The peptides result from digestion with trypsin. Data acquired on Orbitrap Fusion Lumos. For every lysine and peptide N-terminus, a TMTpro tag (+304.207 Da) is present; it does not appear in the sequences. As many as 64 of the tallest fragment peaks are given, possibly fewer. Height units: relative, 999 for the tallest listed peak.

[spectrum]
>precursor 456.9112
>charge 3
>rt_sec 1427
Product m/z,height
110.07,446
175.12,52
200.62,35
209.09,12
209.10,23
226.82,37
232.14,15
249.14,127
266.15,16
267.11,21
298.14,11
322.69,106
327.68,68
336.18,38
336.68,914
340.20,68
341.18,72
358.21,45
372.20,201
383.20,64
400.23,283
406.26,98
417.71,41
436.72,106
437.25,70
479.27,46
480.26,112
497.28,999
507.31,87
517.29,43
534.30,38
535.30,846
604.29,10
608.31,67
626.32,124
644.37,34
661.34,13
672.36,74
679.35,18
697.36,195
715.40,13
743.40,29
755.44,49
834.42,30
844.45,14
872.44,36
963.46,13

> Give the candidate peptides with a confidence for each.
TEHAEPPAGR (very high)

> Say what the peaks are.
497.28 → y5
336.68 → b3^2
535.30 → b2
110.07 → Imm-H
400.23 → y4
372.20 → b4^2
697.36 → y7
249.14 → y5^2
626.32 → y6
480.26 → y5-NH3
436.72 → b5^2
406.26 → b1
507.31 → a2
672.36 → b3
327.68 → b3-H2O^2
608.31 → y6-H2O
383.20 → y4-NH3
175.12 → y1
517.29 → b2-H2O
417.71 → y8^2
872.44 → b5
200.62 → y4^2
644.37 → a3
834.42 → y8
743.40 → b4
209.10 → int. HA
267.11 → int. EH
679.35 → y7-H2O
266.15 → int. PPA
232.14 → y2
844.45 → a5
963.46 → y9
715.40 → a4
298.14 → int. AEP

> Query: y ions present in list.
y1, y2, y4, y5, y6, y7, y8 and y9.

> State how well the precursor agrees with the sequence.
The deviation from the calculated m/z of 456.9112 is 0.0 ppm.

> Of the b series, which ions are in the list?
b1, b2, b3, b4 and b5.